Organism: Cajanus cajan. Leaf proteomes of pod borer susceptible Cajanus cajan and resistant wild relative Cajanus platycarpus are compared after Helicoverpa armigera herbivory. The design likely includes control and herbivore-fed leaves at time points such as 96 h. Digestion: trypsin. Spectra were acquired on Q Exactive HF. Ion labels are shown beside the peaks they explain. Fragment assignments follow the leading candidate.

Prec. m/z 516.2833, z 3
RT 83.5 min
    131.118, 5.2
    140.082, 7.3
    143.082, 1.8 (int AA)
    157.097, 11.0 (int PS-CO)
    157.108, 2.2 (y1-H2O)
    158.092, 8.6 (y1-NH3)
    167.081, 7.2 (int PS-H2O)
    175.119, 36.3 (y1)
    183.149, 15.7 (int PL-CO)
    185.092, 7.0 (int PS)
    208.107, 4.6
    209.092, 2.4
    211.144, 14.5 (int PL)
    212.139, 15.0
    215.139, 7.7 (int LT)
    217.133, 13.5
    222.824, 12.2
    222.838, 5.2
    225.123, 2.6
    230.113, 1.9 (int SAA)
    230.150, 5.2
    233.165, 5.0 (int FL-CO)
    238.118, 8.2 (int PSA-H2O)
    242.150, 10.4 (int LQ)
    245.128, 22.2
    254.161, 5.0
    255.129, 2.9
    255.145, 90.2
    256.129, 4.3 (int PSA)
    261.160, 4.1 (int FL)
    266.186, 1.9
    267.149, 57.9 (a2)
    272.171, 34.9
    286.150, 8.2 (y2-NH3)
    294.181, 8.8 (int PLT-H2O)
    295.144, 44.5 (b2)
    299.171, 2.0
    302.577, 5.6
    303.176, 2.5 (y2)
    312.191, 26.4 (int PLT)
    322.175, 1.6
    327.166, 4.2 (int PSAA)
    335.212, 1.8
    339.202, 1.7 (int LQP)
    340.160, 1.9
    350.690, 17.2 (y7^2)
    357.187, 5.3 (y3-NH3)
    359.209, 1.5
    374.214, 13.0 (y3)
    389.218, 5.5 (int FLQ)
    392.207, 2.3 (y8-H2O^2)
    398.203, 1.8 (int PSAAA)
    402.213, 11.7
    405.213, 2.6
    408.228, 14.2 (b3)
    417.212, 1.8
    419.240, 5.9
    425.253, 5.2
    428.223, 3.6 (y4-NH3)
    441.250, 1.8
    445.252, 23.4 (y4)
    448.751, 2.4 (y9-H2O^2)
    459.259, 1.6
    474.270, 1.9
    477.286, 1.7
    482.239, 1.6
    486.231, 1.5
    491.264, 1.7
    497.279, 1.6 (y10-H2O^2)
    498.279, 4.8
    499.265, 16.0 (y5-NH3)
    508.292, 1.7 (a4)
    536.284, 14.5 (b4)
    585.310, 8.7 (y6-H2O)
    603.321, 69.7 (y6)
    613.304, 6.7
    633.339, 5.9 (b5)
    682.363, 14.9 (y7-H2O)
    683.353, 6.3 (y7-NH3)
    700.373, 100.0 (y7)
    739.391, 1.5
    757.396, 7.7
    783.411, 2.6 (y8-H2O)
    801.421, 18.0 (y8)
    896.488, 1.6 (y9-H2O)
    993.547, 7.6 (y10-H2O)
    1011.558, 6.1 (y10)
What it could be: {"FFLQPLTPSAAAQR": "secure"}
Modifications: none; Chemical formula: C72H111N19O19; Monoisotopic mass: 1545.8304 Da; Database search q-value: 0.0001; Source protein: 16 kDa subunit of oxygen evolving system of photosystem II (KK1_015520, A0A151SZ67); Residues: 125-138; Species: Cajanus cajan; Order not shown by the fragments: S9-A10